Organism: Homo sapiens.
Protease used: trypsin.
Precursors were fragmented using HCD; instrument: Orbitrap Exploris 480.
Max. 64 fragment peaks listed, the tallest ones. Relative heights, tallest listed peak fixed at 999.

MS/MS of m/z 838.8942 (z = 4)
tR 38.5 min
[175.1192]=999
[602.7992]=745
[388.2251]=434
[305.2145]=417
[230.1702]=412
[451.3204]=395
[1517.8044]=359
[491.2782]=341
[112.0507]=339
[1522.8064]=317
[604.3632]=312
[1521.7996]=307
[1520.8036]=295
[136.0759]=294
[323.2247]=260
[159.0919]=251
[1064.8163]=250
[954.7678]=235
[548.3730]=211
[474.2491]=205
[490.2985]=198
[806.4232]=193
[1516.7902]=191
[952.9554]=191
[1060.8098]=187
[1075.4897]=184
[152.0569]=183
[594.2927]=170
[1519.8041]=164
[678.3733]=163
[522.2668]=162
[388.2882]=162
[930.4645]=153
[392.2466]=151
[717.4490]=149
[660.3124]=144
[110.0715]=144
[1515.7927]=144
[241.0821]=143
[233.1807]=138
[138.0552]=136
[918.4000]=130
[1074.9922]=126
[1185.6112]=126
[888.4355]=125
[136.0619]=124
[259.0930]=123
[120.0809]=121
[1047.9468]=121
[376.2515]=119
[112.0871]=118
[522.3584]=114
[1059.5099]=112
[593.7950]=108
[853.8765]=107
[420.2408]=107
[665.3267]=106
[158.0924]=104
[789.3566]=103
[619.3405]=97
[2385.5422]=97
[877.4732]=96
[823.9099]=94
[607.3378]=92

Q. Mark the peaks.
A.
ion	m/z
y1 +R	175.1192
y4 +TTI	490.2985
y5 +E	619.3405
y6 2+ +R	388.2251
y8 2+ +GD	474.2491
y10 2+ +QE	602.7992
y11 2+ +D	660.3124
y13 2+ +EE	789.3566
y14 2+ +E	853.8765
y15 2+ +E	918.4000
y23 3+	954.7678
b1 +[TMTpro]-A	376.2515
b2 +D	491.2782
b3 +L	604.3632
b4 +L	717.4490
b11 2+	823.9099
b12 2+ +E	888.4355
b13 2+ +E	952.9554
b15 2+ +ED	1074.9922
y1-NH3	158.0924
y8-NH3	930.4645
y9-NH3	1059.5099
y10-H2O 2+	593.7950
y10-NH3 2+	594.2927
int. EE-H2O	241.0821
int. EE	259.0930
immonium R-NH3	112.0871
tag ion	305.2145
b15 2+ isotope	1075.4897

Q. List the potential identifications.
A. [TMTpro]-ADLLQREEEEEEEEDQEGDRETTIR (confident)

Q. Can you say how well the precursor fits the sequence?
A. m/z (calc) = 838.8950; error = -1.0 ppm.